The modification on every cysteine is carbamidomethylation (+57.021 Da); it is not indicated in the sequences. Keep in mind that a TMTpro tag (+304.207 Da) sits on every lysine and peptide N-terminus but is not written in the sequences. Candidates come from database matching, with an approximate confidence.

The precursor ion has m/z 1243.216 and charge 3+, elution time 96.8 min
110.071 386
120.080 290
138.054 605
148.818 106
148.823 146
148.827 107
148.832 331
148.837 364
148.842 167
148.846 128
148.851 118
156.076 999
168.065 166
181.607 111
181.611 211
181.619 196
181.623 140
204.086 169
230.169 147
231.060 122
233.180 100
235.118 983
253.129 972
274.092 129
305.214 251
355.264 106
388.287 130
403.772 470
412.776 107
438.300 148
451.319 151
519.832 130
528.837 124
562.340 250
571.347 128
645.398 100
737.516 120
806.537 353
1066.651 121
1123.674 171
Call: KS[Phospho]PYGPPPTGLFDDDDGDDDDDFFSAPH, 60%
Observed mass: 3726.626 Da
Labelled peaks: 156.08 -> y1; 235.12 -> y2-18; 253.13 -> y2; 403.77 -> b2-98(2+); 110.07 -> immonium H; 806.54 -> b2-98; 120.08 -> immonium F; 305.21 -> cleaved tag; 562.34 -> b5-98(2+); 1123.67 -> b5-98; 231.06 -> int DD; 1066.65 -> b4-98; 737.52 -> b1

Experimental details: This one is from Homo sapiens. The study asks how inhibition of Aurora kinase B with barasertib changes protein phosphorylation in wild-type and Cdh1 mutant RPE1 cells. Conditions were multiplexed with TMT16 labelling, and phosphopeptides were enriched and analysed; both runs hold the pooled labelled mix. Conditions of this sample: strain: RPE1; material: cells; tmt mix: wild type and Cdh1 mutant, barasertib and untreated. The digest was prepared with trypsin. Instrument: Orbitrap Eclipse; fragmentation: HCD.